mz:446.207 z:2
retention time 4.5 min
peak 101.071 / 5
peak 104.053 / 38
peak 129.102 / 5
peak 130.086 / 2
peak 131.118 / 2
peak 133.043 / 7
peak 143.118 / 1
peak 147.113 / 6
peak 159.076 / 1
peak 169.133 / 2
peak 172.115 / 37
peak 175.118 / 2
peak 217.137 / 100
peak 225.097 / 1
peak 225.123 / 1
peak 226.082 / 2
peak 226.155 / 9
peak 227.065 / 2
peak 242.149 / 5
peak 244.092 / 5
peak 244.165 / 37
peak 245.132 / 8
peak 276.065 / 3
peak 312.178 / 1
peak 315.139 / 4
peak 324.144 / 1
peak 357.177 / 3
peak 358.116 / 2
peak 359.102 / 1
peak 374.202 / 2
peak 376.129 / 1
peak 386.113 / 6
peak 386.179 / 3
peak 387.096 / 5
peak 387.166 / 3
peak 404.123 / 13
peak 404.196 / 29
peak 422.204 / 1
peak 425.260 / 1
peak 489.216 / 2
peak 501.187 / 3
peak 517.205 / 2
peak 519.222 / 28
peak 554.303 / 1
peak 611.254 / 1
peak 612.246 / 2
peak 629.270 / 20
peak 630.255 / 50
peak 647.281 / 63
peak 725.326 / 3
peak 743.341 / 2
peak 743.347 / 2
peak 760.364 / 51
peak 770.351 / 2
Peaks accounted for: 147.113 [y1], 244.165 [y2], 404.196 [y3], 519.222 [y4], 647.281 [y5], 324.144 [y5++], 760.364 [y6], 245.132 [b2], 129.102 [y1-H2O], 130.086 [y1-NH3], 226.155 [y2-H2O], 387.166 [y3-NH3], 629.270 [y5-H2O], 630.255 [y5-NH3], 315.139 [y5-H2O++], 743.341 [y6-NH3], 217.137 [a2], 242.149 [internal LQ], 244.092 [internal QD], 276.065 [internal DC(cam)], 357.177 [internal LQD], 404.123 [internal QDC(cam)], 517.205 [internal LQDC(cam)], 101.071 [Imm-Q], 104.053 [Imm-M], 133.043 [Imm-C(cam)]
Candidates, best first:
* MLQDC(cam)PK: 0.99
Modifications: carbamidomethylation on C5 | Bond coverage: 6 of 6 | Precursor neutral mass: 890.399 Da | Order not fixed by the main ion series: none

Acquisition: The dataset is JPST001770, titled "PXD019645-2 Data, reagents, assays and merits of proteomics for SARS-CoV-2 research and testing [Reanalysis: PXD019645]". The proteins underwent trypsin digestion. Mass spectrometer: Orbitrap Fusion Lumos.